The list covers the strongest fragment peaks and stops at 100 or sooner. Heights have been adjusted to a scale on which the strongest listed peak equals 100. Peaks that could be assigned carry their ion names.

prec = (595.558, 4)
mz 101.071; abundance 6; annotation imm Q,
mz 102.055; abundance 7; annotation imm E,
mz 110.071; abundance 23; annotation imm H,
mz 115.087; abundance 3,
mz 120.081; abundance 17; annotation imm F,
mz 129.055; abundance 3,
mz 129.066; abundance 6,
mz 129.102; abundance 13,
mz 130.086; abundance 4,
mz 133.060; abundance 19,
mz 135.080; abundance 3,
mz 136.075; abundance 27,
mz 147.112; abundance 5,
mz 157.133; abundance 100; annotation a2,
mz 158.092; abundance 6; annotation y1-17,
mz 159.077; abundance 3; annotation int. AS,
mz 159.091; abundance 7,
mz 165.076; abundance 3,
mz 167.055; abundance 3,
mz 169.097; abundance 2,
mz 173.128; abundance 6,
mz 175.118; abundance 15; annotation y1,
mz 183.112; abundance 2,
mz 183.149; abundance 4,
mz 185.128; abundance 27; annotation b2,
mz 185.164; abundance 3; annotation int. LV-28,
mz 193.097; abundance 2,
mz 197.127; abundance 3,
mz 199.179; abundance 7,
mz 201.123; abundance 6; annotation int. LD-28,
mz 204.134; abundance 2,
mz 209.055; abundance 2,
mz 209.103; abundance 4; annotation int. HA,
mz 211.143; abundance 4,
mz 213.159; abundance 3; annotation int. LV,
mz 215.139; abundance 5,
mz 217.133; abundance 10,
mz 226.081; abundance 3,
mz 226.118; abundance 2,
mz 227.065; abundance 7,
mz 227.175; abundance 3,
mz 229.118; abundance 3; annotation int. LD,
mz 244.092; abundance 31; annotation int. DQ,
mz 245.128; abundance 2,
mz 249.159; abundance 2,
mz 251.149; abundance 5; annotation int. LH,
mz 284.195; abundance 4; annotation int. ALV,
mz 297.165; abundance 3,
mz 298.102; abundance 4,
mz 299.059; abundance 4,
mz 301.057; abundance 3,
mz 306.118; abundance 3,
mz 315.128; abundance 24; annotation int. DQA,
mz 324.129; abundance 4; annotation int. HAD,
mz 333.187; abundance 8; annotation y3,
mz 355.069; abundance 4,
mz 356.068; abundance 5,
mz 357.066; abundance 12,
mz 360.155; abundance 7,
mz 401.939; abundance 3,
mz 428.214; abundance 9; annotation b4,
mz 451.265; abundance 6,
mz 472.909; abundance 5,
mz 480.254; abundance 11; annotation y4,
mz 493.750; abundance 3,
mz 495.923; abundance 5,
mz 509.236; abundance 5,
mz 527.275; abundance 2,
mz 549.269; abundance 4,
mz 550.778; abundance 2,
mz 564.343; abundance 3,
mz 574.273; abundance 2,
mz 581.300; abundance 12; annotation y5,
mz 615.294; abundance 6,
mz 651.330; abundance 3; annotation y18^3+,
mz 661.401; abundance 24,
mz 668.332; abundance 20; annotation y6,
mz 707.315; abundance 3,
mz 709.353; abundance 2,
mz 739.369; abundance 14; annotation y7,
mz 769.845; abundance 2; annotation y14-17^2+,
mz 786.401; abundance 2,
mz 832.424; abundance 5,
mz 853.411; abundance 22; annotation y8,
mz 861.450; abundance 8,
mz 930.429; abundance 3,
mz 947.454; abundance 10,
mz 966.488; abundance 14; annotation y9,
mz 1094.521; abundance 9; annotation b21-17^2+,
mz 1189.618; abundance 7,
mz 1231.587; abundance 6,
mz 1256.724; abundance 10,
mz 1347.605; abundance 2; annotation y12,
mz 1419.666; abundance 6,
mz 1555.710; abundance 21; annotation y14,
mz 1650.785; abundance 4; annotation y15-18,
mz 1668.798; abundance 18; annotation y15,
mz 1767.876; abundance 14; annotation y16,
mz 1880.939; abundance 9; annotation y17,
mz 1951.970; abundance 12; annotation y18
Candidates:
- ALDQALVLHADHELNASTFSAR (0.99)
Elemental formula: C103H163N31O34
Calculated monoisotopic mass: 2378.1979 Da
Intensity explained: 59%
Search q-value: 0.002

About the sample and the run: The digesting enzyme was trypsin. Spectrometer: Q Exactive. The software merged each recognised isotope cluster into one peak at charge 1.